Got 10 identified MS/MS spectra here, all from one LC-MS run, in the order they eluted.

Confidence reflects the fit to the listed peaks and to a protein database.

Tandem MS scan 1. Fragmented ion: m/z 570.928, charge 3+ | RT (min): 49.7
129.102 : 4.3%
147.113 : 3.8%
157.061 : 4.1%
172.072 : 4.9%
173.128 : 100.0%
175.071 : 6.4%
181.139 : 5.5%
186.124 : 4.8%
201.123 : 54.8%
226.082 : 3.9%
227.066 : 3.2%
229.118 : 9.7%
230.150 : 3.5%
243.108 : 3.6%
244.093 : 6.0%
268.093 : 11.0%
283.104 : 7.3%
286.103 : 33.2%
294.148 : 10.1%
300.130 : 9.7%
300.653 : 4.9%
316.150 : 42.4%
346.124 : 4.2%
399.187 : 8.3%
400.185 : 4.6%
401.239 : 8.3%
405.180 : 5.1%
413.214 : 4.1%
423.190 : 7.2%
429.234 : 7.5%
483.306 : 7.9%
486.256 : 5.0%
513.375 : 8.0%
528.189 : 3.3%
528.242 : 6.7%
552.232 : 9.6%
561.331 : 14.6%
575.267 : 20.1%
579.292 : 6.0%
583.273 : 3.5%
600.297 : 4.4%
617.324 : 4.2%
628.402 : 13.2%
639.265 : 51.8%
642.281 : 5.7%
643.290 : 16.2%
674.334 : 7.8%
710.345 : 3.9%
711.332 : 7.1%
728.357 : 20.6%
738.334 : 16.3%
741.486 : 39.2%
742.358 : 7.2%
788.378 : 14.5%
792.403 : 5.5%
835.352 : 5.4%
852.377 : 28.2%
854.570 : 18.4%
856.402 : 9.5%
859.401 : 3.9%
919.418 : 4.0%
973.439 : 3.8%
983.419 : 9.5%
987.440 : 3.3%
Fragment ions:
147.113: y1 +K
294.148: y2 +M[Oxidation]
423.190: y3 +E
552.232: y4 +E
639.265: y5 +S
738.334: y6 +V
852.377: y7 +N
983.419: y8 +M
201.123: b2 +SL
316.150: b3 +D
429.234: b4 +I
486.256: b5 +G
600.297: b6 +N
728.357: b7 +Q
859.401: b8 +M
973.439: b9 +N
129.102: y1-H2O
230.150: y2-CH4SO
405.180: y3-H2O
575.267: y5-CH4SO
674.334: y6-CH4SO
788.378: y7-CH4SO
835.352: y7-NH3
919.418: y8-CH4SO
583.273: b6-NH3
710.345: b7-H2O
711.332: b7-NH3
173.128: a2
401.239: a4
172.072: GN internal
229.118: LD internal
243.108: NQ internal
300.130: GNQ internal
346.124: SEE internal
400.185: DIGN internal
413.214: IGNQ internal
Candidate peptides: {"SLDIGNQMNVSEEM[Oxidation]K": "secure"}
Protein match: SCY1-like protein 2 (SCYL2, Q6P3W7) | Species: Homo sapiens | Observed mass: 1709.762 Da | Residues whose order the peaks leave open: S1-L2

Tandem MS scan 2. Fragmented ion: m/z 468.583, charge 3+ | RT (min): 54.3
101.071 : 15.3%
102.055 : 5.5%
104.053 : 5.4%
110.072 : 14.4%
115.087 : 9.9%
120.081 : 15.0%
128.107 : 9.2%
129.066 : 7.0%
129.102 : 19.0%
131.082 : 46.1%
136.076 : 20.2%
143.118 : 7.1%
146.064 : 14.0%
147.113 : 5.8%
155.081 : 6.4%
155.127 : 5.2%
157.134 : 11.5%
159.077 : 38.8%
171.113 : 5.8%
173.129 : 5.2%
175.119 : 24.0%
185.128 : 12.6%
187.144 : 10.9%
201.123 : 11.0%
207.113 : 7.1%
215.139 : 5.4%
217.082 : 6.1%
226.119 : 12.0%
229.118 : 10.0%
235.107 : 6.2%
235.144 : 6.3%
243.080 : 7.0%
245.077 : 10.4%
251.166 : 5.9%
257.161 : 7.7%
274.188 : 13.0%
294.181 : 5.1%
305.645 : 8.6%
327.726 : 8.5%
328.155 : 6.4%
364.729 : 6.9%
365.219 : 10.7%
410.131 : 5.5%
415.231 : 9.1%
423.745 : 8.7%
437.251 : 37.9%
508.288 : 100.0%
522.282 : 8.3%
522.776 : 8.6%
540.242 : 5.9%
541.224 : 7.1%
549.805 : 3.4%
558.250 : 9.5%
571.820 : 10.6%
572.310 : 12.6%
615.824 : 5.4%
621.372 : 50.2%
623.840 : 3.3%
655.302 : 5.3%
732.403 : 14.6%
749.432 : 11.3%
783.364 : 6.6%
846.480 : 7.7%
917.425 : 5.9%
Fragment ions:
175.119: y1 +R
274.188: y2 +V
437.251: y3 +Y
508.288: y4 +A
621.372: y5 +I
749.432: y6 +Q
846.480: y7 +P
423.745: y7++
159.077: b2 +SA
558.250: b6
655.302: b7 +P
783.364: b8 +Q
257.161: y2-NH3
732.403: y6-NH3
415.231: y7-NH3++
540.242: b6-H2O
541.224: b6-NH3
131.082: a2
155.081: GP internal
157.134: AL-CO internal
185.128: AL internal
201.123: LD-CO internal
207.113: AY-CO internal
226.119: PQ internal
229.118: LD internal
235.107: AY internal
101.071: Q immonium
136.076: Y immonium
Candidate peptides: {"SALDNGPQIAYVR": "secure"}
Protein match: E3 ubiquitin-protein ligase Itchy homolog (ITCH, Q96J02) | Species: Homo sapiens | Observed mass: 1402.727 Da | Residues whose order the peaks leave open: S1-A2, L3-G6

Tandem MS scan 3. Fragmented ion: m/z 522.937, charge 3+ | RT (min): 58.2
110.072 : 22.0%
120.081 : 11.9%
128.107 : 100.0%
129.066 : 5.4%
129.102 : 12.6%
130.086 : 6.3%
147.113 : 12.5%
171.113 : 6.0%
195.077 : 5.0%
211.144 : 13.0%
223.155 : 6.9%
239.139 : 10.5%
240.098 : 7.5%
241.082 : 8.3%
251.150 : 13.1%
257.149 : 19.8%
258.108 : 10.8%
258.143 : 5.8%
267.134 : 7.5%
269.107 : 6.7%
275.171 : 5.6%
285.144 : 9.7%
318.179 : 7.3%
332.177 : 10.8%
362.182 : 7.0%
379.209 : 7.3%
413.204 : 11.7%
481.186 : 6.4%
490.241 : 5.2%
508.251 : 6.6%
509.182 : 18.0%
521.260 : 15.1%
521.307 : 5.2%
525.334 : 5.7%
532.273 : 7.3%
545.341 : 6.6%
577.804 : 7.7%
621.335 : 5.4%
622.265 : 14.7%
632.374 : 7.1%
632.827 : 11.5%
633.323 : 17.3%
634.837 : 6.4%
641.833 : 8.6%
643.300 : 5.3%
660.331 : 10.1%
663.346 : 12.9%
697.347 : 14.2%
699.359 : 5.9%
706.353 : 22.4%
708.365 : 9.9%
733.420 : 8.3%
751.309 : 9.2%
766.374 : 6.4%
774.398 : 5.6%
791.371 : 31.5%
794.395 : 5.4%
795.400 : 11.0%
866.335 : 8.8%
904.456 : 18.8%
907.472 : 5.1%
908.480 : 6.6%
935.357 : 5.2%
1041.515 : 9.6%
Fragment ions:
147.113: y1 +K
275.171: y2 +Q
532.273: y4 +EQ
660.331: y5 +Q
791.371: y6 +M
904.456: y7 +I
1041.515: y8 +H
521.260: y8++
577.804: y9++ +L
641.833: y10++ +Q
706.353: y11++ +E
285.144: b2 +[Acetyl]-LE
413.204: b3 +Q
663.346: b5 +LH
332.177: b5++
907.472: b7 +IM
129.102: y1-H2O
130.086: y1-NH3
258.143: y2-NH3
643.300: y5-NH3
632.827: y10-H2O++
633.323: y10-NH3++
697.347: y11-H2O++
267.134: b2-H2O
128.107: a1
257.149: a2
223.155: LH-CO internal
240.098: EQ-H2O internal
251.150: LH internal
258.108: EQ internal
379.209: QLH internal
508.251: EQLH internal
110.072: H immonium
Candidate peptides: {"[Acetyl]-LEQLHIMQEQQK": "secure"}
Protein match: SCY1-like protein 2 (SCYL2, Q6P3W7) | Species: Homo sapiens | Observed mass: 1565.789 Da | Residues whose order the peaks leave open: E9-Q10

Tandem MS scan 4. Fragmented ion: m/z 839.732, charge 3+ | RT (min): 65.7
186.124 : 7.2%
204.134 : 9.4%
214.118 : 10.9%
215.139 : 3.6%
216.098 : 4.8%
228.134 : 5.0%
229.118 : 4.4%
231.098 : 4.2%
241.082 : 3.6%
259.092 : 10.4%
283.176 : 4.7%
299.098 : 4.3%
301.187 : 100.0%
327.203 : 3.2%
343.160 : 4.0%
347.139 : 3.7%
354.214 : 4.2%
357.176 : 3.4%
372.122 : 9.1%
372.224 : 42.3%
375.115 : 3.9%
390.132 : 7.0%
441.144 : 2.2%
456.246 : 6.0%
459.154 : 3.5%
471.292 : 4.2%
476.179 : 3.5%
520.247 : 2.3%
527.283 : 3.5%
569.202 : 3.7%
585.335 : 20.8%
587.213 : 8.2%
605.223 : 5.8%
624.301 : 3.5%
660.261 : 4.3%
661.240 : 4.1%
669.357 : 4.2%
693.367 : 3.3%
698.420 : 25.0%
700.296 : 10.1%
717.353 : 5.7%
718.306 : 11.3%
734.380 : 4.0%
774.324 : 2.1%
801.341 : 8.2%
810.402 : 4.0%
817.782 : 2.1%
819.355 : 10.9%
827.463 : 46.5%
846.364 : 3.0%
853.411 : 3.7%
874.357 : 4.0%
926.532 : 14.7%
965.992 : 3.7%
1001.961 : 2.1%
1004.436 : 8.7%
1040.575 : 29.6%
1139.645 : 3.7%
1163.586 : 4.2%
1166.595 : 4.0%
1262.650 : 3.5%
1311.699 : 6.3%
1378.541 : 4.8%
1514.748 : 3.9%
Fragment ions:
204.134: y2 +GK
301.187: y3 +P
372.224: y4 +A
471.292: y5 +V
585.335: y6 +N
698.420: y7 +I
827.463: y8 +E
926.532: y9 +V
1040.575: y10 +N
1139.645: y11 +V
1311.699: y13 +GD
259.092: b2 +EE
390.132: b3 +M
605.223: b5 +SQ
718.306: b6 +L
819.355: b7 +T
1004.436: b9 +GQ
1378.541: b13
186.124: y2-H2O
283.176: y3-H2O
354.214: y4-H2O
241.082: b2-H2O
372.122: b3-H2O
459.154: b4-H2O
587.213: b5-H2O
700.296: b6-H2O
801.341: b7-H2O
231.098: a2
214.118: VN internal
215.139: LT internal
216.098: SQ internal
228.134: IN internal
229.118: VE internal
327.203: INV internal
343.160: NVE internal
347.139: MSQ internal
357.176: EIN internal
375.115: N[Deamidated]SGD internal
456.246: NVEI internal
476.179: EMSQ internal
Candidate peptides: {"EEMSQLTGQN[Deamidated]SGDVNVEINVAPGK": "probable", "EEMSQLTGQ[Deamidated]NSGDVNVEINVAPGK": "outside chance"}
Localization is not certain.
Protein match: Keratin, type I cytoskeletal 9 (KRT9, P35527) | Species: Homo sapiens | Observed mass: 2516.174 Da | Residues whose order the peaks leave open: S4-Q5, G8-Q9, N10-S11, G12-D13, G23-K24

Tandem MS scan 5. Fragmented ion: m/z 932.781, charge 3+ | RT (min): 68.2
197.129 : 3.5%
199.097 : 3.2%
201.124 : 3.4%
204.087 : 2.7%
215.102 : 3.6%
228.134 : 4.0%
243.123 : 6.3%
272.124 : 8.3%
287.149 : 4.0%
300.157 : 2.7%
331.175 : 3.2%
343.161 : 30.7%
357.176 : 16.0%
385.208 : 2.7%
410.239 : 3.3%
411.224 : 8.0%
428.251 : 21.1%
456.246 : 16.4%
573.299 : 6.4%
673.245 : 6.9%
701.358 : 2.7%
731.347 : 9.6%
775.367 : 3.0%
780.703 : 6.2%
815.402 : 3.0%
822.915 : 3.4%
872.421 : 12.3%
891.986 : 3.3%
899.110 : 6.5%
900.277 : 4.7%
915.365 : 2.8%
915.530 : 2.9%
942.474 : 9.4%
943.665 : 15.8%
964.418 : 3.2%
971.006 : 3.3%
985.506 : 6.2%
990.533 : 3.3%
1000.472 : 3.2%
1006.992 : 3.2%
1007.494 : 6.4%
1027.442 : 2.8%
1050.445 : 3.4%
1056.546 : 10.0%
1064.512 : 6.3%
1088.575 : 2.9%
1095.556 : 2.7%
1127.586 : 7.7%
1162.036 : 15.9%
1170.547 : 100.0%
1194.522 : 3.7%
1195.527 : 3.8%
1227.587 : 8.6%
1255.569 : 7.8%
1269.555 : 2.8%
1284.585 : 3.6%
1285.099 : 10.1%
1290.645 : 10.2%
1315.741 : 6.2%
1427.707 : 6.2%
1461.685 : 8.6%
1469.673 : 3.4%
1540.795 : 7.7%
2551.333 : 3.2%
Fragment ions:
573.299: y5
701.358: y6 +Q
815.402: y7 +N
872.421: y8 +G
985.506: y9 +L
1056.546: y10 +A
1127.586: y11 +A
1290.645: y12 +Y
1427.707: y13 +H
1540.795: y14 +L
942.474: y18++
1006.992: y19++ +E
1064.512: y20++ +D
1170.547: y22++ +PD
228.134: b3 +AGV
343.161: b4 +D
456.246: b5 +L
1162.036: y22-NH3++
428.251: a5
215.102: VD internal
272.124: GVD internal
385.208: GVDL internal
1007.494: y19++ M+1
Candidate peptides: {"AGVDLPDDEGNTALHYAALGNQPEATR with an M+1 precursor": "probable"}
Protein match: E3 ubiquitin-protein ligase MIB2 (MIB2, Q96AX9) | Species: Homo sapiens | Observed mass: 2795.321 Da (M+1 peak) | Residues whose order the peaks leave open: A1-V3, P6-D7, G10-A13, P23-R27

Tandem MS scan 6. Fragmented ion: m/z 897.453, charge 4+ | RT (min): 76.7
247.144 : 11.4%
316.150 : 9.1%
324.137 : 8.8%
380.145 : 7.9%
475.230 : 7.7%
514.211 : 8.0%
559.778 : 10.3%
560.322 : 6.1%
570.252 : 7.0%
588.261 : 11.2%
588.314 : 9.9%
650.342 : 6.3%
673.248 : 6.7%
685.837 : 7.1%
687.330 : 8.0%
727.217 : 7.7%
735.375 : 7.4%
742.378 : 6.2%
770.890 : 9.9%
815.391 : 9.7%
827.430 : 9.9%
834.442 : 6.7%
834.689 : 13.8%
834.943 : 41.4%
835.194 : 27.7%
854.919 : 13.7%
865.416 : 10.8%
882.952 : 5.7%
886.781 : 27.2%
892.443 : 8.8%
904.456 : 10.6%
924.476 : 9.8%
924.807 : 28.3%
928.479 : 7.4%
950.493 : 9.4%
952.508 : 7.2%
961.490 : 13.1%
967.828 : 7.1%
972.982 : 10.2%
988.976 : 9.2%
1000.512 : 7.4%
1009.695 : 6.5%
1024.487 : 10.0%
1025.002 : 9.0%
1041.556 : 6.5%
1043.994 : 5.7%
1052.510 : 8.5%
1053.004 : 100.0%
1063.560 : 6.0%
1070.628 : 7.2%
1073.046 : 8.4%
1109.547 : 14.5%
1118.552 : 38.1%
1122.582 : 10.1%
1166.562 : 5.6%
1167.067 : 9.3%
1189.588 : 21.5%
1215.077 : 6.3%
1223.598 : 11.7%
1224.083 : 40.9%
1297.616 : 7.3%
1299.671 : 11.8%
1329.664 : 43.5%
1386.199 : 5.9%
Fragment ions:
1118.552: y10
559.778: y10++
1189.588: y11 +A
854.919: y16++
904.456: y17++ +V
972.982: y18++ +H
1073.046: y20++ +SI
1329.664: y25++
886.781: y25+++
1386.199: y26++ +L
924.476: y26+++
316.150: b3 +LDS
588.261: b7
687.330: b8 +V
815.391: b9 +Q
928.479: b10 +L
588.314: y5-H2O
570.252: b7-H2O
1223.598: b13-H2O
924.807: y26+++ M+1
Candidate peptides: {"LDSSGGAVQLPDTSISIHVPEGHVAPGETQQISMK with an M+1 precursor": "probable"}
Protein match: SH3 domain-binding protein 4 (SH3BP4, Q9P0V3) | Species: Homo sapiens | Observed mass: 3585.783 Da (M+1 peak) | Residues whose order the peaks leave open: L1-S3, S4-A7, P11-I15, S16-I17, P20-V24, P26-K35

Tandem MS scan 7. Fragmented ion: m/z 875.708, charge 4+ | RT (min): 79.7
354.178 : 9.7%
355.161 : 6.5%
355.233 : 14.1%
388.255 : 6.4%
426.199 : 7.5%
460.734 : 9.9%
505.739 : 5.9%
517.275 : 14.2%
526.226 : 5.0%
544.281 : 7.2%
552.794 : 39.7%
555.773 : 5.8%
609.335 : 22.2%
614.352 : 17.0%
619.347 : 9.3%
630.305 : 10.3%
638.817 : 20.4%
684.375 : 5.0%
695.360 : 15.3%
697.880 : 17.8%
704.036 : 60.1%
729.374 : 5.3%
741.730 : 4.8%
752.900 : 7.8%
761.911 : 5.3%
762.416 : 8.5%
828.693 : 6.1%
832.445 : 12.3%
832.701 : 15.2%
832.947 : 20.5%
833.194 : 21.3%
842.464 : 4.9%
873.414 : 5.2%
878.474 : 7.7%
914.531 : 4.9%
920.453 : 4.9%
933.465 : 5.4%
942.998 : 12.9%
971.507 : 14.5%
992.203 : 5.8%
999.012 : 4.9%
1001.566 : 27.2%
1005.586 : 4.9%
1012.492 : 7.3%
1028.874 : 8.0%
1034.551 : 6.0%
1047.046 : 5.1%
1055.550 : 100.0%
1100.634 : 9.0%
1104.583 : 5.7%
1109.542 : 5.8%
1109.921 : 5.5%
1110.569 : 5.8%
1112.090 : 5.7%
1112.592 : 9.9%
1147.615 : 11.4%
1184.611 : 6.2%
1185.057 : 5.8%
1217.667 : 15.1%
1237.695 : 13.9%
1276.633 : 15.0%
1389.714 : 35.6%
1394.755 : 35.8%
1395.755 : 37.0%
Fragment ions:
388.255: y4
914.531: y10
1001.566: y11 +S
1100.634: y12 +V
1237.695: y13 +H
619.347: y13++
878.474: y18++
942.998: y19++ +E
1055.550: y21++ +PQ
704.036: y21+++
1112.090: y22++ +I
741.730: y22+++
1147.615: y23++ +A
1034.551: y30+++
832.445: y32++++ +PQ
526.226: b5
1276.633: b12
638.817: b12++
1389.714: b13 +I
695.360: b13++
1047.046: y21-NH3++
630.305: b12-NH3++
354.178: PQQ internal
355.161: PQE internal
355.233: LAAV internal
426.199: PQEA internal
832.701: y32++++ M+1
832.947: y32++++ M+2
833.194: y32++++ M+3
1112.592: y22++ M+1
Candidate peptides: {"GDPQQQSITHIAIPQEAYNAVHVSGSPTALAAVK with an M+1 precursor": "probable"}
Protein match: Transcriptional regulator QRICH1 (QRICH1, Q2TAL8) | Species: Homo sapiens | Observed mass: 3498.803 Da (M+1 peak) | Residues whose order the peaks leave open: G1-D2, P3-Q4, Q6-I11, P14-Q15, A17-V21, G25-L30, A31-K34

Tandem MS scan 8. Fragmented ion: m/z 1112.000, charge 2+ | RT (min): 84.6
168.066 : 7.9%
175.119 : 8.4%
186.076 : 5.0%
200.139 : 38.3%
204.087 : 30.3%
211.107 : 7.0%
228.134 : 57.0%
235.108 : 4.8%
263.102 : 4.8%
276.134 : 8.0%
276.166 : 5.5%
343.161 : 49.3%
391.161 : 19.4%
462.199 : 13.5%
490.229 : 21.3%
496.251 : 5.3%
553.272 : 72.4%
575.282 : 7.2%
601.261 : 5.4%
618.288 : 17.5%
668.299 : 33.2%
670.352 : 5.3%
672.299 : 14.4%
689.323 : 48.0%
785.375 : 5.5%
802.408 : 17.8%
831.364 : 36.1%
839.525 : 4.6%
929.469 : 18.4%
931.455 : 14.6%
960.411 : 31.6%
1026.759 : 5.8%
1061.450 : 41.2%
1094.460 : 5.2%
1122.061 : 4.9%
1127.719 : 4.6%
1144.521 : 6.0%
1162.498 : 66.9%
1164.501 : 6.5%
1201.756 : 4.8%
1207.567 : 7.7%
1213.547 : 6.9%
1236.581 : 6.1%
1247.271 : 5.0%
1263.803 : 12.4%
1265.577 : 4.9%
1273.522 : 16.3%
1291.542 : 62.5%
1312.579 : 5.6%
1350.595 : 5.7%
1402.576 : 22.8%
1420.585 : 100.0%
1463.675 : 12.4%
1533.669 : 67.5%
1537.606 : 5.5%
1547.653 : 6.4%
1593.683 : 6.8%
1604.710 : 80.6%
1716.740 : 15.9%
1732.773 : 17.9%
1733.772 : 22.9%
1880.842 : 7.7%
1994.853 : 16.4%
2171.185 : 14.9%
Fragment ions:
175.119: y1 +R
276.166: y2 +T
496.251: y4 +GY
553.272: y5 +G
668.299: y6 +D
831.364: y7 +Y
960.411: y8 +E
1061.450: y9 +T
1162.498: y10 +T
1291.542: y11 +E
1420.585: y12 +E
1533.669: y13 +L
1604.710: y14 +A
1732.773: y15 +Q
1994.853: y17 +DF
228.134: b2 +NL
343.161: b3 +D
490.229: b4 +F
618.288: b5 +Q
689.323: b6 +A
802.408: b7 +L
931.455: b8 +E
1273.522: y11-H2O
1402.576: y12-H2O
211.107: b2-NH3
601.261: b5-NH3
672.299: b6-NH3
785.375: b7-NH3
1144.521: b10-NH3
200.139: a2
235.108: DF-CO internal
263.102: DF internal
276.134: FQ internal
391.161: DFQ internal
462.199: DFQA internal
1733.772: y15 M+1
Candidate peptides: {"NLDFQALEETTEYDGGYTR with an M+1 precursor": "probable"}
Protein match: Ubiquitin-protein ligase E3A (UBE3A, Q05086) | Species: Homo sapiens | Observed mass: 2221.985 Da (M+1 peak) | Residues whose order the peaks leave open: N1-L2, G16-Y17

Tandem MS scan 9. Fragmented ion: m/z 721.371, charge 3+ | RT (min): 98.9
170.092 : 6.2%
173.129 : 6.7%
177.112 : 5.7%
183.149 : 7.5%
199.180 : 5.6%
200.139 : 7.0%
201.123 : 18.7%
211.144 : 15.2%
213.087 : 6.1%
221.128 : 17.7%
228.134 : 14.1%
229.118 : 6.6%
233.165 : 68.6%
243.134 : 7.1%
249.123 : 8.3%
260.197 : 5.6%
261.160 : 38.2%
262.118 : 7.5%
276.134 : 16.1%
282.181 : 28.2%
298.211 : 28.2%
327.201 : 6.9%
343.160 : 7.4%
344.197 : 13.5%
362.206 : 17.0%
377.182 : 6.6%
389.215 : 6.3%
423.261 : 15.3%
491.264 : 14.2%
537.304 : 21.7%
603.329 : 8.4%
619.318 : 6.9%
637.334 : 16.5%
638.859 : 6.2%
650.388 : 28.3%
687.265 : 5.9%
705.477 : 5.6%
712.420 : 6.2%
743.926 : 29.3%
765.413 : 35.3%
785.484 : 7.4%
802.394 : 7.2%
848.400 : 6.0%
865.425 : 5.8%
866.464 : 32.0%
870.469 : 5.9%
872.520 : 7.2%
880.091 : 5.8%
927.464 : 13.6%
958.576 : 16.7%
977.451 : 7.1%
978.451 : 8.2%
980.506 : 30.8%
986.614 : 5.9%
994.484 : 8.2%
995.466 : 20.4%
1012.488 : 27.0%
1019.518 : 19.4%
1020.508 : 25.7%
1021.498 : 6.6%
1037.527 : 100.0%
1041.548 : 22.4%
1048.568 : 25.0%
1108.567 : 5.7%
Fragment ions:
260.197: y2 +IK
423.261: y3 +Y
537.304: y4 +N
650.388: y5 +I
765.413: y6 +D
866.464: y7 +T
980.506: y8 +N
1037.527: y9 +G
261.160: b2 +LF
362.206: b3 +T
637.334: b5 +FQ
1012.488: b8 +FNN
1019.518: y9-H2O
1020.508: y9-NH3
344.197: b3-H2O
491.264: b4-H2O
619.318: b5-H2O
994.484: b8-H2O
995.466: b8-NH3
233.165: a2
200.139: NL-CO internal
201.123: DI-CO internal
221.128: FT-CO internal
228.134: NL internal
229.118: DI internal
249.123: FT internal
262.118: FN internal
276.134: FQ internal
343.160: DIN internal
377.182: TFQ internal
Candidate peptides: {"LFTFQFNNLGNTDINYIK": "secure"}
Protein match: Ubiquitin carboxyl-terminal hydrolase 15 (USP15, Q9Y4E8) | Species: Homo sapiens | Observed mass: 2161.091 Da | Residues whose order the peaks leave open: L1-F2, F4-Q5, F6-N8, I17-K18

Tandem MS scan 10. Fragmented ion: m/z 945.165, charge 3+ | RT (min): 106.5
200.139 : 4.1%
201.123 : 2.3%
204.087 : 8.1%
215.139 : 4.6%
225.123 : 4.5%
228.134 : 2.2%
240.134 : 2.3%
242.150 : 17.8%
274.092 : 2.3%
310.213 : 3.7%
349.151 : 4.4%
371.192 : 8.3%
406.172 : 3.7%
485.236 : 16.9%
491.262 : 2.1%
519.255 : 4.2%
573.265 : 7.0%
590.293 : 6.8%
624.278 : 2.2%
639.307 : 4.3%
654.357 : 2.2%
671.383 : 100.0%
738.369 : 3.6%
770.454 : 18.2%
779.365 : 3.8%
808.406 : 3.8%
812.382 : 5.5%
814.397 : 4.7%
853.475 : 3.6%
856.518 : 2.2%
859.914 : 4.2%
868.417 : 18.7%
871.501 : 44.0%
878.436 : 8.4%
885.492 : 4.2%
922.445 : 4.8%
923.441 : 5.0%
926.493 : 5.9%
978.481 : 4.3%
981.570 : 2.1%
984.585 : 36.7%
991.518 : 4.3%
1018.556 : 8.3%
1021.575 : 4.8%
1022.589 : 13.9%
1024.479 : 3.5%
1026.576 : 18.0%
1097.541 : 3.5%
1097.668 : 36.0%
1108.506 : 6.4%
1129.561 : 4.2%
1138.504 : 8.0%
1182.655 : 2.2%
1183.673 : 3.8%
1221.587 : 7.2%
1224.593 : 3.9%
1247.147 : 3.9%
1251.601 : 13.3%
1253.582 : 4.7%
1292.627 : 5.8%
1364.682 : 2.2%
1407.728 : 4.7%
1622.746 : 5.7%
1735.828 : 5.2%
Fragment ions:
671.383: y6
770.454: y7 +V
871.501: y8 +T
984.585: y9 +L
1097.668: y10 +I
242.150: b2 +IQ
371.192: b3 +E
485.236: b4 +N
639.307: b6 +PG
922.445: b8 +PW
1108.506: b10 +GE
1221.587: b11 +L
1292.627: b12 +A
1622.746: b15 +TDN
1735.828: b16 +I
654.357: y6-NH3
225.123: b2-NH3
200.139: NI-CO internal
201.123: TV internal
215.139: LT internal
228.134: NI internal
624.278: PGPWGE internal
923.441: b8 M+1
Candidate peptides: {"IQENPGPWGELATDNIILTVPTANLR with an M+1 precursor": "probable"}
Protein match: TRPM8 channel-associated factor 1 (TCAF1, Q9Y4C2) | Species: Homo sapiens | Observed mass: 2832.473 Da (M+1 peak) | Residues whose order the peaks leave open: I1-Q2, P5-G6, P7-W8, G9-E10, T13-N15, P21-R26

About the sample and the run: The sample derives from Homo sapiens. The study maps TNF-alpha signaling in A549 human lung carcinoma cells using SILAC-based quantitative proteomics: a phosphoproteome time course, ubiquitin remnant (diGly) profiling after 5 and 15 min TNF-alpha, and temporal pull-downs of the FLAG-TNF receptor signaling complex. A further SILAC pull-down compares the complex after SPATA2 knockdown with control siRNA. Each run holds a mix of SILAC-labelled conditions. Recorded for this sample: strain: A549; material: cells; treatment: TNF-alpha; extract: FLAG-TNF receptor complex pull-down, in-gel digestion; method: SILAC labelling; fraction: 4. enzyme=trypsin. Fragmented by HCD.